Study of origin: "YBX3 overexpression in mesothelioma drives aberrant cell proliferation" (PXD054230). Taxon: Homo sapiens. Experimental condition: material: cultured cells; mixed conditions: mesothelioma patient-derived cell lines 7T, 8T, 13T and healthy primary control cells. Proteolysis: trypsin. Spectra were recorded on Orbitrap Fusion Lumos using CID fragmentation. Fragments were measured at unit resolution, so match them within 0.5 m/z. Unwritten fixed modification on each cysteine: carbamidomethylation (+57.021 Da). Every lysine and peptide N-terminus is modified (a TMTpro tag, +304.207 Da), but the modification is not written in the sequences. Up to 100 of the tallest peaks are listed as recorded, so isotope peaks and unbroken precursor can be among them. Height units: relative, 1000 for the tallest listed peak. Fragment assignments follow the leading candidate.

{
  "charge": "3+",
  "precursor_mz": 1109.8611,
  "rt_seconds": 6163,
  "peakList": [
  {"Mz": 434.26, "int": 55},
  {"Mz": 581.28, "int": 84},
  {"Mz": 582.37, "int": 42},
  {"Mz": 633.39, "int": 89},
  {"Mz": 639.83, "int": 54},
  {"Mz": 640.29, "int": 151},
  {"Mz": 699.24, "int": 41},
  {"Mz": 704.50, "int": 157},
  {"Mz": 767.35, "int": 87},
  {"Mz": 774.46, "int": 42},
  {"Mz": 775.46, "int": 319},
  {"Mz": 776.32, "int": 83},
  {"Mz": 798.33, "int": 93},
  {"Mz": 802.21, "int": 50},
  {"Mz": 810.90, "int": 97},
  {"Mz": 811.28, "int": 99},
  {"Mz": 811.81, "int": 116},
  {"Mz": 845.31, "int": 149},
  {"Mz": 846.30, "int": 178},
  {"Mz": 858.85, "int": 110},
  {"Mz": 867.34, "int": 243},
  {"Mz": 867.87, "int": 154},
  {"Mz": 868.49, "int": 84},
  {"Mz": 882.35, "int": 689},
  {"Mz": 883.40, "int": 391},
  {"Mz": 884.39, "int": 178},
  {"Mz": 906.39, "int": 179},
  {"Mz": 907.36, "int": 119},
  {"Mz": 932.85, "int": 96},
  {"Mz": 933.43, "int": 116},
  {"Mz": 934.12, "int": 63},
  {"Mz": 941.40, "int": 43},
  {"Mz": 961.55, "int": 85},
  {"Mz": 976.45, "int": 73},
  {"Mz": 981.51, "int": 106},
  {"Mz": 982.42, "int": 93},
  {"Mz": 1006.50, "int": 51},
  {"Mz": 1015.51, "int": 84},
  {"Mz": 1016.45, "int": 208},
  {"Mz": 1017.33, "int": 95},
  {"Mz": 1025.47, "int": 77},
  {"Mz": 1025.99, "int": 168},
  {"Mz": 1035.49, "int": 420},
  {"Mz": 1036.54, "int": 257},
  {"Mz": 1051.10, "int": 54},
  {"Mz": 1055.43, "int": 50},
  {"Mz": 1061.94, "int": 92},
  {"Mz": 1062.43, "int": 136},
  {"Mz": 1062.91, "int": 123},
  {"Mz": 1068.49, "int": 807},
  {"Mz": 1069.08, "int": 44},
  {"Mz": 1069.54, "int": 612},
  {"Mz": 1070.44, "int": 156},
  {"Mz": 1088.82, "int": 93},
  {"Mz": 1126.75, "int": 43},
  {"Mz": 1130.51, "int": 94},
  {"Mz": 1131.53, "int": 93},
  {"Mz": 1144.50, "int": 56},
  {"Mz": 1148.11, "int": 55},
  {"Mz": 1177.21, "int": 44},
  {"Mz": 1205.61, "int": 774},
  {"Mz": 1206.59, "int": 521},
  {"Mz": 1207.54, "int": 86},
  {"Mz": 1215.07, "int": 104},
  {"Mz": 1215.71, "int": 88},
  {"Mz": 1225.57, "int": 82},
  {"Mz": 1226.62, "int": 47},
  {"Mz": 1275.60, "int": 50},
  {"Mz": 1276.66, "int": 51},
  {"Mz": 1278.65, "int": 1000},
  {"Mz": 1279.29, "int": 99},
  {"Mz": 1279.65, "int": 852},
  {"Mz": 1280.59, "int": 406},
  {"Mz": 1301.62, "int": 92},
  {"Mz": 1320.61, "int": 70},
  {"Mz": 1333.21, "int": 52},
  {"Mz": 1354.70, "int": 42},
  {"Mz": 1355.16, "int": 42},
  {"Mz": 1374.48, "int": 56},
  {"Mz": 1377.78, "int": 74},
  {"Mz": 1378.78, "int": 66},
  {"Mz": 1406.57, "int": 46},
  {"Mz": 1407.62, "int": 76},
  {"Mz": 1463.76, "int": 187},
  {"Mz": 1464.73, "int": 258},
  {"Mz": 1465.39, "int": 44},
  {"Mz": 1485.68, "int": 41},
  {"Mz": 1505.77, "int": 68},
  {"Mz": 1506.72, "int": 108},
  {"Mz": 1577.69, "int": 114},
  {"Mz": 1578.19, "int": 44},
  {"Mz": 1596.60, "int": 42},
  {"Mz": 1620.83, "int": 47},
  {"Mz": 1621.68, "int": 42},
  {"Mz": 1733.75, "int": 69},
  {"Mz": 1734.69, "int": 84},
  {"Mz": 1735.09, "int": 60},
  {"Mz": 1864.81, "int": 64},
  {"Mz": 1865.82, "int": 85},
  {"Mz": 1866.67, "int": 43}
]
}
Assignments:
- y4, 581.28
- y5 +W, 767.35
- y6 +D, 882.35
- y7 +V, 981.51
- y8 +S, 1068.49
- y10 +PI, 1278.65
- y10++, 639.83
- y11 +Q, 1406.57
- y12 +G, 1463.76
- y13++ +M, 798.33
- y16++ +QDL, 976.45
- y18++ +N[+0.9840]G, 1062.43
- b1 +E, 434.26
- b3 +AQ, 633.39
- b5 +AA, 775.46
- b6 +M, 906.39
- b7 +E, 1035.49
- b9 +GL, 1205.61
- b10 +N[+0.9840], 1320.61
- b11 +G, 1377.78
- b12 +Q, 1505.77
- b13 +D, 1620.83
- b13++, 811.28
- b14 +L, 1733.75
- b14++, 867.34
- b15 +M, 1864.81
- b15++, 933.43
- b16++ +G, 961.55
- b17++ +Q, 1025.47
- b19++ +PI, 1130.51
- b17-H2O++, 1016.45
- b26++ or y13-NH3, 1577.69
- y4 isotope, 582.37
- b5 isotope, 776.32
- y6 isotope, 883.40
- b6 isotope, 907.36
- b7 isotope, 1036.54
- b9 isotope, 1206.59
- b11 isotope, 1378.78
- b13 isotope, 1621.68
- b14 isotope, 1734.69
- b15 isotope, 1865.82
Best match: EAQAAMEGLN[+0.9840]GQDLMGQPISVDWCFVR
Assignment confidence: high, 90%
PTMs: deamidation on N10
Formula: C137[13C]7H224N36[15N]2O46S3
Calculated mass: 3326.5695 Da
Precursor error: -2.4 ppm
Explained intensity: 56%
Bonds covered: 19 of 26
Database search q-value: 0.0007
Protein match: RNA-binding protein 8A (RBM8A, Q9Y5S9)
Species: Homo sapiens
Neutral mass: 3326.561 Da